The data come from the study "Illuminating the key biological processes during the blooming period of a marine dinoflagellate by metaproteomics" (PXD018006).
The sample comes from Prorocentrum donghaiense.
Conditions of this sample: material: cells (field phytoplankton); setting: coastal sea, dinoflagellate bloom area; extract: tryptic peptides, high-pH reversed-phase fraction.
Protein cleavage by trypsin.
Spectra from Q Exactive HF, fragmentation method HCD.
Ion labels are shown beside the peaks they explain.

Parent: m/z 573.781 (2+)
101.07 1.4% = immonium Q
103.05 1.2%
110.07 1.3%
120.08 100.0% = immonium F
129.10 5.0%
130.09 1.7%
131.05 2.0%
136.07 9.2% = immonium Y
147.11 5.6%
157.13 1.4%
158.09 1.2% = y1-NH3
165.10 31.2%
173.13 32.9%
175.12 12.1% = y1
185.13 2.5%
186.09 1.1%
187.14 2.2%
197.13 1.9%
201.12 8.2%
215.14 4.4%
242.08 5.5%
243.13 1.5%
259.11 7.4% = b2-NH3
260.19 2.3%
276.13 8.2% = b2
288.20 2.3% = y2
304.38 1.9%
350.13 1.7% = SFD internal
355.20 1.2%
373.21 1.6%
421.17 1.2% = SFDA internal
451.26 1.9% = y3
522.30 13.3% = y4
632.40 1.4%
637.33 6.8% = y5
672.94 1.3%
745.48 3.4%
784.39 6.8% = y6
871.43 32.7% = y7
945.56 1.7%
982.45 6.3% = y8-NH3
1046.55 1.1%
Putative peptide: FQSFDAYLR
Probability: 0.99
Modified residues: none
Formula: C54H75N13O15
Monoisotopic mass: 1145.5506 Da
Matched intensity: 63%
Backbone bonds with an ion: 7 of 8
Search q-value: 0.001
Source protein: Uncharacterized protein (PCOR1329_LOCUS66590, A0ABN9WIJ1)
Protein positions: 211-219
Order not fixed by the main ion series: F1-Q2